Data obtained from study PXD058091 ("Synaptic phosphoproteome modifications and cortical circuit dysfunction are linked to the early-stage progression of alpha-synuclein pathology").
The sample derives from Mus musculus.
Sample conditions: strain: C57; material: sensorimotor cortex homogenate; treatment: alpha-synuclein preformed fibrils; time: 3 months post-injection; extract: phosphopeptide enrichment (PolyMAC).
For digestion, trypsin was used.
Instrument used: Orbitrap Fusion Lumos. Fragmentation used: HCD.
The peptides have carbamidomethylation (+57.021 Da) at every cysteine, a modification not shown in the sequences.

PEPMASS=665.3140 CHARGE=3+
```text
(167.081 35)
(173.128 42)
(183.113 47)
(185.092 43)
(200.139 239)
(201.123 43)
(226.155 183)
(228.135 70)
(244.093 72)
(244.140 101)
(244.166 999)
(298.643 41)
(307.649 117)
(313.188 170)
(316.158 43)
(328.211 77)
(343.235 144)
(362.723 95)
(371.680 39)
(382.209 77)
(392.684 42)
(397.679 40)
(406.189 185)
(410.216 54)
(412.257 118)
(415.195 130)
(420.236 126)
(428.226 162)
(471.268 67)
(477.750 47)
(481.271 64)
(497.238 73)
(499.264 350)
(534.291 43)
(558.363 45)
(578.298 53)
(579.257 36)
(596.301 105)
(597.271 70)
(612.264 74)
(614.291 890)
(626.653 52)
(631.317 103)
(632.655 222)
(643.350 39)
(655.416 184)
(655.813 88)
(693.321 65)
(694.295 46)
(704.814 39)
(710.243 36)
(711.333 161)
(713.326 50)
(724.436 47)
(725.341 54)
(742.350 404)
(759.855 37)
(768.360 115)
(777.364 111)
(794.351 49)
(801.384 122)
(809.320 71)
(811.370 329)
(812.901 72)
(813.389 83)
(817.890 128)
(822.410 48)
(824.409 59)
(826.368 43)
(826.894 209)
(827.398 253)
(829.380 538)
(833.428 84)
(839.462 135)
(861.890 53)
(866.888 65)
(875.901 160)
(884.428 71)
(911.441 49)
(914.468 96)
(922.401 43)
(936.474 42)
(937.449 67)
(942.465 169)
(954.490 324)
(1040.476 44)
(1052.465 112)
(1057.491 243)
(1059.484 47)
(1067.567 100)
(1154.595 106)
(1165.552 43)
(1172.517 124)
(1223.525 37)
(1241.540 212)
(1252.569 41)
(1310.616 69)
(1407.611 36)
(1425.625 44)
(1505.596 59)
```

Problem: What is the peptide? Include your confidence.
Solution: RSPSADQSLDDS(ph)PSKVPK, very strong

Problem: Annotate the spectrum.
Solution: 167.081 SP-H2O internal; 173.128 SL-CO internal; 183.113 SL-H2O internal; 185.092 SP internal; 201.123 SL internal; 226.155 y2-H2O; 244.093 DQ internal; 244.140 b2; 244.166 y2; 298.643 b6-H2O 2+; 307.649 b6 2+; 313.188 PSK internal; 328.211 y6 2+; 343.235 y3; 362.723 y7-H3PO4 2+; 371.680 b7 2+; 406.189 b8-H2O 2+; 410.216 b4-H2O; 412.257 PSKV internal; 415.195 b8 2+; 420.236 y8-H3PO4 2+; 428.226 b4; 471.268 a5; 477.750 y9-H3PO4 2+; 499.264 b5; 534.291 y10-H3PO4 2+; 558.363 y5; 614.291 b6; 632.655 prec-H3PO4 3+; 655.416 y6; 724.436 y7-H3PO4; 742.350 b7; 777.364 b15-H3PO4 2+; 801.384 a8; 811.370 b8-H2O; 822.410 y7; 826.894 b16-H3PO4 2+; 827.398 b16-H3PO4 2+ isotope; 829.380 b8; 839.462 y8-H3PO4; 866.888 b16-H2O 2+; 914.468 a9; 937.449 y8; 942.465 b9; 954.490 y9-H3PO4; 1040.476 b10-NH3; 1052.465 y9; 1057.491 b10; 1067.567 y10-H3PO4; 1165.552 y10; 1172.517 b11; 1241.540 b12-H3PO4; 1425.625 b14-H3PO4; 1505.596 b14-H2O

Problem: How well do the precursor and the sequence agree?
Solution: The calculated m/z is 665.3124, so the error is +2.4 ppm.

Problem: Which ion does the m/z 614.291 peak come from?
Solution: m/z 614.291 is assigned as b6, that is, the first 6 residues (RSPSAD), charge 1+.

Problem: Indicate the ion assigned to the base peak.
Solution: m/z 244.166 = y2; the last 2 residues (PK), charge 1+.

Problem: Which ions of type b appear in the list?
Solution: b2, b4, b5, b6, b7, b8, b9, b10 and b11.